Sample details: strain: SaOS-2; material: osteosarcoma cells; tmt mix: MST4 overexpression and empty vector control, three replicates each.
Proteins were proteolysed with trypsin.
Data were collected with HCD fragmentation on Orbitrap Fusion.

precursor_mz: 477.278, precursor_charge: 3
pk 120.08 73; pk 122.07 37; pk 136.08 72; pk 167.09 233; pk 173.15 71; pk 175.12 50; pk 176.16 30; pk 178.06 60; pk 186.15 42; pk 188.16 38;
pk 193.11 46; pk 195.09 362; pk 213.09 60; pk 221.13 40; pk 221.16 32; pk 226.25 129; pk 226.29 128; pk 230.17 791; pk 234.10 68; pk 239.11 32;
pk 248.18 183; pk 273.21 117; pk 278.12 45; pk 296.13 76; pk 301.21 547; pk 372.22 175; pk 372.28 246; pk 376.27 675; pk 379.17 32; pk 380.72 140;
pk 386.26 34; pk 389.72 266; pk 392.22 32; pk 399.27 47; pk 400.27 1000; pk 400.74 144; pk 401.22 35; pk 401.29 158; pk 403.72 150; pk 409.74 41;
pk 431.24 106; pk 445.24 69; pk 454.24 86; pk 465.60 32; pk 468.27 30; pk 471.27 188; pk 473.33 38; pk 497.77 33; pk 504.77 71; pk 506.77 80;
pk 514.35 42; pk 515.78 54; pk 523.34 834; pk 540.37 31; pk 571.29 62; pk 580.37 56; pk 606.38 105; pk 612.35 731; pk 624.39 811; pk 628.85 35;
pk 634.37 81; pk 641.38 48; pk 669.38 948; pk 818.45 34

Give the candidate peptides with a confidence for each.
[+229.1629]-AVPDGHTFK[+229.1629]
Estimated confidence: 99%
Next best: none found

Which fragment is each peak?
376.27 y1, 523.34 y2, 624.39 y3, 409.74 y5(2+), 515.78 y7(2+), 301.21 b1, 400.27 b2, 612.35 b4, 669.38 b5, 403.72 b6(2+), 454.24 b7(2+), 606.38 y3-H2O, 372.22 y4-H2O(2+), 400.74 y5-H2O(2+), 401.22 y5-NH3(2+), 506.77 y7-H2O(2+), 445.24 b7-H2O(2+), 273.21 a1, 372.28 a2, 471.27 prec-H2O(3+), 167.09 int GH-CO, 195.09 int GH, 213.09 int PD, 239.11 int HT, 278.12 int GHT-H2O, 296.13 int GHT, 120.08 immonium F, 230.17 whole tag

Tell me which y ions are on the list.
y1, y2, y3, y5 and y7.